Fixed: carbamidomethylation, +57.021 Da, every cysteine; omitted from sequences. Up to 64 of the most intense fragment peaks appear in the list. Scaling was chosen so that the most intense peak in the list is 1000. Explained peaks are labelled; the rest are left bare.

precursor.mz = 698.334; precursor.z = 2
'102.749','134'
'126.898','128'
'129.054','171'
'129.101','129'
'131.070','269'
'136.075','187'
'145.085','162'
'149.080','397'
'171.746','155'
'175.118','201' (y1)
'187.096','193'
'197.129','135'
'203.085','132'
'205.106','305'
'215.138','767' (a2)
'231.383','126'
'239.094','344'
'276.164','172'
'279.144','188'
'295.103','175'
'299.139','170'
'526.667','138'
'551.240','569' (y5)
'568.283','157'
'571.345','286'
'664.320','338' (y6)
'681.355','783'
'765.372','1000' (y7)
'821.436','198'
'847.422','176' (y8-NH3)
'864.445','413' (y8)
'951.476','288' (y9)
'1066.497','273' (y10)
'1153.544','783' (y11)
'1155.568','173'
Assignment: ELSDSVTLSSSDR
Confidence: high
Modified residues: none
Monoisotopic mass: 1394.6525 Da
Bond coverage: 8 of 12
Protein match: Nuclear pore complex protein Nup155 (NUP155, O75694)
Residues: 1228-1240
Neutral mass: 1394.653 Da
Order not shown by the fragments: E1-L2, S9-D12

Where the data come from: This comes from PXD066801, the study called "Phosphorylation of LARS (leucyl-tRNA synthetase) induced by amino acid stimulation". The sample under study is from Homo sapiens. The study asks which post-translational modifications leucyl-tRNA synthetase (LARS) acquires when cells are stimulated with amino acids, linked to its lysosomal, mTORC1-activating role. FLAG-tagged LARS expressed in HEK293T cells was affinity-purified after 24 h amino acid starvation or after 1 h amino acid restimulation, and the LARS gel band was analysed for phosphorylation. Conditions of this sample: strain: HEK293T; material: cells; genotype: overexpression of FLAG-tagged LARS; extract: anti-FLAG affinity purification, in-gel digest of LARS band. Peptides were produced with trypsin as the protease. Run on Orbitrap Eclipse.